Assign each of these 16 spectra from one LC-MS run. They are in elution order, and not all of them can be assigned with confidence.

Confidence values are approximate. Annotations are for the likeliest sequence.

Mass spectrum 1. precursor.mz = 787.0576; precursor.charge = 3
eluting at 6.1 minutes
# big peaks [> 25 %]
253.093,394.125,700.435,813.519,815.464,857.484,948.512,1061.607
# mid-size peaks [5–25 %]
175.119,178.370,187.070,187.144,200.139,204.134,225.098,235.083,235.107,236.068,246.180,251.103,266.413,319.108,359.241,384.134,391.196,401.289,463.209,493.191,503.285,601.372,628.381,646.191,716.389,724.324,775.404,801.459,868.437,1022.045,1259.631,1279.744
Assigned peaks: 175.12 (y1 +R), 401.29 (y3 +II), 601.37 (y5 +AE), 700.44 (y6 +V), 813.52 (y7 +L), 1279.74 (y11), 857.48 (y15++), 253.09 (b2 +DH), 384.13 (b3 +M), 646.19 (b5 +DM[+15.9949]), 1061.61 (y9-H2O), 235.08 (b2-H2O), 225.10 (a2)
Shortlist: {"DHMDM[+15.9949]PSLHSLEHLVAEIIR": "85%"}
Modified residues: oxidation on M5
Elemental formula: C101H163N29O32S2
Residues whose order the peaks leave open: D1-H2, D4-M5, P6-H9, S10-H13, A16-E17

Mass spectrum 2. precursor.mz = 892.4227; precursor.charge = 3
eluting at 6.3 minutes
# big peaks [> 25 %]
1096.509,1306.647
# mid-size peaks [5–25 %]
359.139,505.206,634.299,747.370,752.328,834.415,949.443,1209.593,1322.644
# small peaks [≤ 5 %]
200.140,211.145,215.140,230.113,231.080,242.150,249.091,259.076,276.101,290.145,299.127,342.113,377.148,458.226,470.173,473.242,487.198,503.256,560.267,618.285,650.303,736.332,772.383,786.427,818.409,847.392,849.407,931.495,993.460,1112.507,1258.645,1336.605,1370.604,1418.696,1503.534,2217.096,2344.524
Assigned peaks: 290.15 (y2 +DR), 503.26 (y4 +NV), 634.30 (y5 +M), 747.37 (y6 +L), 834.42 (y7 +S), 949.44 (y8 +D), 1096.51 (y9 +F), 1209.59 (y10 +I), 1306.65 (y11 +P), 215.14 (b2 +IT), 458.23 (b4 +NE), 752.33 (b6 +M[+15.9949]F), 993.46 (b8 +IQ), 847.39 (b7-H2O), 211.15 (int(PI)), 230.11 (int(TQ)), 231.08 (int(M[+15.9949]T-H2O)), 242.15 (int(IQ)), 249.09 (int(M[+15.9949]T)), 276.10 (int(QM[+15.9949])), 359.14 (int(QM[+15.9949]T-H2O)), 377.15 (int(QM[+15.9949]T)), 473.24 (int(PIFD)), 505.21 (int(QM[+15.9949]TQ)), 560.27 (int(PIFDS))
Shortlist: {"ITNEM[+15.9949]FIQM[+15.9949]TQPIFDSLMNVDR": "98%"}
Modified residues: oxidation on M5 and oxidation on M9
Elemental formula: C115H183N29O38S3
Residues whose order the peaks leave open: I1-T2, N3-E4, M5-F6, I7-Q8, M9-Q11, N19-V20, D21-R22

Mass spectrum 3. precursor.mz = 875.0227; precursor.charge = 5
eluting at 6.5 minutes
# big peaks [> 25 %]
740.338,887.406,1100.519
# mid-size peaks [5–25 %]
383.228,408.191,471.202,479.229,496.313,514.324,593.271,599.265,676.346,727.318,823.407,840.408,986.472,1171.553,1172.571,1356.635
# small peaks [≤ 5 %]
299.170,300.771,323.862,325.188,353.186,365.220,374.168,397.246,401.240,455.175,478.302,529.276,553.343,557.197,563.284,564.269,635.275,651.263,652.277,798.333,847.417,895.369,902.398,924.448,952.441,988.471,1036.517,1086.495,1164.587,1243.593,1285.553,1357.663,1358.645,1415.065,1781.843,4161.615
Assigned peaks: 408.19 (y3 +M[+15.9949]NK), 479.23 (y4 +A), 593.27 (y5 +N), 740.34 (y6 +F), 887.41 (y7 +F), 986.47 (y8 +V), 1100.52 (y9 +N), 1171.55 (y10 +A), 1356.64 (y12 +NA), 401.24 (b4), 514.32 (b5 +I), 1164.59 (b11), 529.28 (y5-CH4SO), 823.41 (y7-CH4SO), 1036.52 (y9-CH4SO), 1172.57 (y20-H2O++), 383.23 (b4-H2O), 496.31 (b5-H2O), 1781.84 (b17-NH3), 299.17 (int(LNA)), 374.17 (int(GSQT)), 471.20 (int(PNMQ)), 727.32 (int(PNMQQQ))
Shortlist: {"VLSTIGSQTNYGTNTNFPNMQQQLTYLNAANVFFNAM[+15.9949]NK": "90%"}
Modified residues: oxidation on M37
Elemental formula: C191H292N52O62S2
Residues whose order the peaks leave open: V1-T4, G6-Y11, G12-L27, N28-A29, M37-K39

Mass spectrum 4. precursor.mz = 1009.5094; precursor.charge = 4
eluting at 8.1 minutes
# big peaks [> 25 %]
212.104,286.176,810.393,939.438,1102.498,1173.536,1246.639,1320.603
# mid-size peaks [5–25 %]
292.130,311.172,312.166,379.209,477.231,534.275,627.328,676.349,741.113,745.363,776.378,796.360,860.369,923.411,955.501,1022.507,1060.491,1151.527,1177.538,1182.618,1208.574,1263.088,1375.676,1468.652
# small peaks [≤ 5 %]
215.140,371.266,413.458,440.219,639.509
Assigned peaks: 477.23 (y4), 776.38 (y7 +GLE), 923.41 (y8 +M[+15.9949]), 1246.64 (y11 +PLI), 1375.68 (y12 +E), 955.50 (b18++)
Shortlist: {"KLEC[+57.0215]AHISALEATTLLGTM[+15.9949]LGGYNVEPLIM[+15.9949]GLESQDK": "60%"}

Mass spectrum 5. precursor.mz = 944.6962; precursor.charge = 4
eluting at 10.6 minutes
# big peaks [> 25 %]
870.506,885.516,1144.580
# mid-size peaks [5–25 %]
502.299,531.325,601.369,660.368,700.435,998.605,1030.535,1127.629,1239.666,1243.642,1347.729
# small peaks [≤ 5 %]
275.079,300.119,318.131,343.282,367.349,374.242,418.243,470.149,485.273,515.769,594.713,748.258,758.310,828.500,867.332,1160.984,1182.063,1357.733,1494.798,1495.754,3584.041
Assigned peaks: 418.24 (y4), 531.33 (y5 +L), 660.37 (y6 +E), 870.51 (y8 +PI), 1030.54 (y9 +C[+57.0215]), 515.77 (y9++), 1144.58 (y10 +N), 1243.64 (y11 +V), 318.13 (b3 +TTD), 1160.98 (b19++), 300.12 (b3-H2O), 275.08 (int(NC[+57.0215]))
Shortlist: {"TTDLNNM[+15.9949]C[+57.0215]MFDGYTHYLNLVLVNC[+57.0215]PIELSGVR": "45%", "TTDLNNMC[+57.0215]M[+15.9949]FDGYTHYLNLVLVNC[+57.0215]PIELSGVR": "45%"}
These differ only in where the modification sits.

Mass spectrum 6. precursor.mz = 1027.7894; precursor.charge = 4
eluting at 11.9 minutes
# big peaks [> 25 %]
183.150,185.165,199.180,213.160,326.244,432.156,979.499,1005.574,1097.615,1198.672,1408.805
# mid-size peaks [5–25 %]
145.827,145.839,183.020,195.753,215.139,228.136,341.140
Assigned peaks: 1097.62 (y10), 1198.67 (y11 +T), 1408.81 (y13 +PI), 213.16 (b2 +VI), 326.24 (b3 +L), 1005.57 (b10-H2O), 185.17 (a2), 215.14 (int(IT)), 228.14 (int(IN))
Shortlist: {"VILINSNPATVMTDPEFSHQTYIQPITPENIAAIIEK": "60%"}

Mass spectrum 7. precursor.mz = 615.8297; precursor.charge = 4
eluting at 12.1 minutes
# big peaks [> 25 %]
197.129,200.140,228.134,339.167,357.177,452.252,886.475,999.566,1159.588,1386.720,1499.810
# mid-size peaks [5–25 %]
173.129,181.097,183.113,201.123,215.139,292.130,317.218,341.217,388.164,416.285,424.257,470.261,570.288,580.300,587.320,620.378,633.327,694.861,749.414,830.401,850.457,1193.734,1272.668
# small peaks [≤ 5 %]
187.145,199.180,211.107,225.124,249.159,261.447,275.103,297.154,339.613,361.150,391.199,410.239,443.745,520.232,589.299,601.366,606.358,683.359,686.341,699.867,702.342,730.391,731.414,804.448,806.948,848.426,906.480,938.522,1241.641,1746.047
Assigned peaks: 317.22 (y3 +GIK), 416.29 (y4 +V), 620.38 (y6 +GF), 749.41 (y7 +E), 886.48 (y8 +H), 443.75 (y8++), 999.57 (y9 +L), 1159.59 (y10 +C[+57.0215]), 580.30 (y10++), 1272.67 (y11 +L), 1386.72 (y12 +N), 1499.81 (y13 +L), 806.95 (y14++ +L), 850.46 (y15++ +S), 357.18 (b3 +EIN), 470.26 (b4 +L), 633.33 (b5 +Y), 848.43 (b7 +QS), 731.41 (y7-H2O), 225.12 (b2-H2O), 339.17 (b3-H2O), 452.25 (b4-H2O), 830.40 (b7-H2O), 215.14 (a2), 173.13 (int(SL-CO)), 183.11 (int(SL-H2O)), 200.14 (int(IN-CO)), 201.12 (int(SL)), 228.13 (int(IN)), 292.13 (int(YQ)), 341.22 (int(INL)), 388.16 (int(NLC[+57.0215])), 391.20 (int(NLY))
Shortlist: {"EINLYQSLLNLC[+57.0215]LHEGFVGIK": "99%"}
Modified residues: carbamidomethylation on C12
Elemental formula: C112H178N28O32S
Residues whose order the peaks leave open: E1-N3, G16-F17, G19-K21

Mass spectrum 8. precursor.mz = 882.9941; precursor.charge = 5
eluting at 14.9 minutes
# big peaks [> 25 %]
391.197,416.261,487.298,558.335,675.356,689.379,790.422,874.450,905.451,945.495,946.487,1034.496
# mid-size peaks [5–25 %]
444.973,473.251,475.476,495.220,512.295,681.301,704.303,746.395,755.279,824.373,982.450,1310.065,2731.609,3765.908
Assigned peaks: 512.30 (y4), 675.36 (y5 +Y), 746.40 (y6 +A), 874.45 (y7 +Q), 945.50 (y8 +A), 473.25 (y8++)
Shortlist: {"MGNANMIDSMIHDGLWDAFNDYHM[+15.9949]GITADNVAQAYHISR": "15%", "MGNANM[+15.9949]IDSMIHDGLWDAFNDYHMGITADNVAQAYHISR": "15%", "MGNANMIDSM[+15.9949]IHDGLWDAFNDYHMGITADNVAQAYHISR": "15%", "M[+15.9949]GNANMIDSMIHDGLWDAFNDYHMGITADNVAQAYHISR": "10%"}
These differ only in where the modification sits.

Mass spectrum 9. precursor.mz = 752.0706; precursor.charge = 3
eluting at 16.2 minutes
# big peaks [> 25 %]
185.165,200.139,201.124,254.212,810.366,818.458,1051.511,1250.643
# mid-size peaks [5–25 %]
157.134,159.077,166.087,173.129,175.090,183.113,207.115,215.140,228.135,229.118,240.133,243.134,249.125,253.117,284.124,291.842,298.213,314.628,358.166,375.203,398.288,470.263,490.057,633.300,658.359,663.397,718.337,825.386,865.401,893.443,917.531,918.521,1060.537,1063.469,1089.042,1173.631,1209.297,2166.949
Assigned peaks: nothing assigned
Shortlist: unknown

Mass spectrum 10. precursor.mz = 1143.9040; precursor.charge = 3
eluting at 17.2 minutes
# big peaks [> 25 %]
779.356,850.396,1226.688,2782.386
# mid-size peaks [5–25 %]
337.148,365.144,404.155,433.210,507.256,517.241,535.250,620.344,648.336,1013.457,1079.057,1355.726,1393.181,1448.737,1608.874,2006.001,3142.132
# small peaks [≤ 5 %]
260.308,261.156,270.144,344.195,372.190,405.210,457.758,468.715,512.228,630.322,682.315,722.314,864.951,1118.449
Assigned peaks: 261.16 (y2 +NK), 682.32 (y5 +YEE), 779.36 (y6 +P), 850.40 (y7 +A), 1013.46 (y8 +Y), 2782.39 (y23), 372.19 (b5), 535.25 (b6 +Y), 648.34 (b7 +L), 517.24 (b6-H2O), 630.32 (b7-H2O), 344.20 (a5), 507.26 (a6), 620.34 (a7), 365.14 (int(SGGY))
Shortlist: {"GISGGYLPLSVLLTHNEIYNQFYAPYEENK": "90%"}
Modified residues: none
Elemental formula: C159H233N37O48
Residues whose order the peaks leave open: G1-G5, P8-F22, Y26-E28, N29-K30

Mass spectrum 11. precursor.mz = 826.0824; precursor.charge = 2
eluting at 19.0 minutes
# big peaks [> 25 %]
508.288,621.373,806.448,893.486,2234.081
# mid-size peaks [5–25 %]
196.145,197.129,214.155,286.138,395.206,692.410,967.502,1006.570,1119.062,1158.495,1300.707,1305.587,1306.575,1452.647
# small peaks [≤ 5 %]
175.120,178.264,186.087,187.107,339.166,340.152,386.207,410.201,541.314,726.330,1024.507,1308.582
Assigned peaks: nothing assigned
Shortlist: unassigned
Some peaks fit a peptide that may have been co-isolated: QIDADFDRVDFFISNAIIYGR (3+), giving 175.12 (y1), 395.21 (y3), 508.29 (y4), 621.37 (y5), 692.41 (y6), 806.45 (y7), 893.49 (y8), 1006.57 (y9), 1300.71 (y11), 2234.08 (y19)

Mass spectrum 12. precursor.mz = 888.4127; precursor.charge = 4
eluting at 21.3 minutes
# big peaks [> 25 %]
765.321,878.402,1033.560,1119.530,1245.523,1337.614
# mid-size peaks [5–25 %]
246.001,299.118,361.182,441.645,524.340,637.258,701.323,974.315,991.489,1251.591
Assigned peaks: 361.18 (y3 +GER), 637.26 (y5 +M[+15.9949]E), 765.32 (y6 +Q), 878.40 (y7 +I), 991.49 (y8 +L), 1119.53 (y9 +Q), 1337.61 (y11 +SM), 1245.52 (b10), 701.32 (y6-CH4SO)
Shortlist: {"DNETFHLMEQLATQGAEANISMQLIQM[+15.9949]EGER": "90%"}
Modified residues: oxidation on M27
Elemental formula: C147H236N42O54S3
Residues whose order the peaks leave open: D1-Q10, L11-I20, S21-M22, M27-E28, G29-R31

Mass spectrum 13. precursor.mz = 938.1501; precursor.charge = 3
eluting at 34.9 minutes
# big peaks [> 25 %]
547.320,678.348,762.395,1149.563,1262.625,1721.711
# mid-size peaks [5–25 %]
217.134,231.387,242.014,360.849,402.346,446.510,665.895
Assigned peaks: 547.32 (y5), 678.35 (y6 +M), 1149.56 (y10), 1262.63 (y11 +I), 762.40 (b7)
Shortlist: {"LVSSDFISSPFSAIVIDDQIMTIGEK": "30%", "LVSSDFISSPFSAVIIDDQIMTIGEK": "30%"}
The fragments do not clearly separate these candidates.

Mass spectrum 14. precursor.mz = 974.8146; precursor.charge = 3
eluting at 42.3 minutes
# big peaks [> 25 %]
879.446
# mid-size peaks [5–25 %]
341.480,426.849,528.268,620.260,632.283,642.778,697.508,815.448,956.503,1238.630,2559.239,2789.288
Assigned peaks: 879.45 (y7), 956.50 (b9), 1238.63 (b12 +PAN), 815.45 (y7-CH4SO), 620.26 (int(PPM[+15.9949]MF)), 632.28 (int(PANWY))
Shortlist: {"GVETDLVEIPANWYLDDLPPM[+15.9949]MFIK": "30%", "GVETDLVEIPANWYLDDLPPMM[+15.9949]FIK": "25%"}
These differ only in where the modification sits.

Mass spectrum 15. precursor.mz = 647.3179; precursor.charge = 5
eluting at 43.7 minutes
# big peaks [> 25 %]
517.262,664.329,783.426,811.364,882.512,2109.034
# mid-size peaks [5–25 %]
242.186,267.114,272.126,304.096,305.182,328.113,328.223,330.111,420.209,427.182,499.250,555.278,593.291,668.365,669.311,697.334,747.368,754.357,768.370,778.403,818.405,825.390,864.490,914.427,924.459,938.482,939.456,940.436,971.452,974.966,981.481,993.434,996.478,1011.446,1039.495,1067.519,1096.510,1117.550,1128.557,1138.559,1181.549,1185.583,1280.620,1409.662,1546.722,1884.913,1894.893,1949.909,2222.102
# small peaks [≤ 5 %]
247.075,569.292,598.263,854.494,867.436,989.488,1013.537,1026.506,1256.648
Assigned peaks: 305.18 (y3 +GTK), 420.21 (y4 +D), 517.26 (y5 +P), 664.33 (y6 +F), 811.36 (y7 +M[+15.9949]), 1011.45 (y9 +EA), 1181.55 (y11 +GI), 1280.62 (y12 +V), 1409.66 (y13 +E), 1546.72 (y14 +H), 974.97 (y18++), 328.22 (b3 +TLL), 783.43 (b7), 1013.54 (b9 +VM), 1128.56 (b10 +D), 1185.58 (b11 +G), 593.29 (b11++), 1026.51 (b19++), 2109.03 (b20 +G), 2222.10 (b21 +I), 499.25 (y5-H2O), 747.37 (y7-CH4SO), 818.41 (y8-CH4SO), 993.43 (y9-H2O), 1117.55 (y11-CH4SO), 1884.91 (y18-CH4SO), 864.49 (b8-H2O), 242.19 (int(LK)), 247.08 (int(MD)), 272.13 (int(DGV)), 304.10 (int(MDG)), 328.11 (int(PDD)), 427.18 (int(PDDV))
Shortlist: {"TLLKPDDVMDGVASMIHEVGIEAM[+15.9949]FPDGTK": "99%"}
Modified residues: oxidation on M24
Elemental formula: C140H226N34O47S3
Residues whose order the peaks leave open: T1-L3, K4-D7, V8-M9, A13-I16, E22-A23, G28-K30

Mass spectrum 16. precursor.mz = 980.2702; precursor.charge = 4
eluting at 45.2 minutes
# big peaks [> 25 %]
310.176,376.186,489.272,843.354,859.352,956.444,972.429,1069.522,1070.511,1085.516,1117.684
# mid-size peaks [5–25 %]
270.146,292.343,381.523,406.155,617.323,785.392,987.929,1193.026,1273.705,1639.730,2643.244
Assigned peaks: 310.18 (y2 +YK), 859.35 (y7), 972.43 (y8 +I), 1085.52 (y9 +L), 376.19 (b3 +LDF), 489.27 (b4 +L), 617.32 (b5 +Q), 1273.71 (b23++)
Shortlist: {"LDFLQSATGLILALFMIAHMFLVSSILISDEAM[+15.9949]YK": "20%", "LDFLQSATGLILALFM[+15.9949]IAHMFLVSSILISDEAMYK": "20%", "LDFLQSATGLILALFMIAHM[+15.9949]FLVSSILISDEAMYK": "15%"}
These differ only in where the modification sits.

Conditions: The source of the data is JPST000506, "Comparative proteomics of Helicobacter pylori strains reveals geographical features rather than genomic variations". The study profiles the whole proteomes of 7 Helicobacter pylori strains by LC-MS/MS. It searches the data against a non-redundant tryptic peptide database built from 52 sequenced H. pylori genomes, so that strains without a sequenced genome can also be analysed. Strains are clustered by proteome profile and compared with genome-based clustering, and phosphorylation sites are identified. Recorded for this sample: organism: Helicobacter pylori. The proteins underwent trypsin digestion.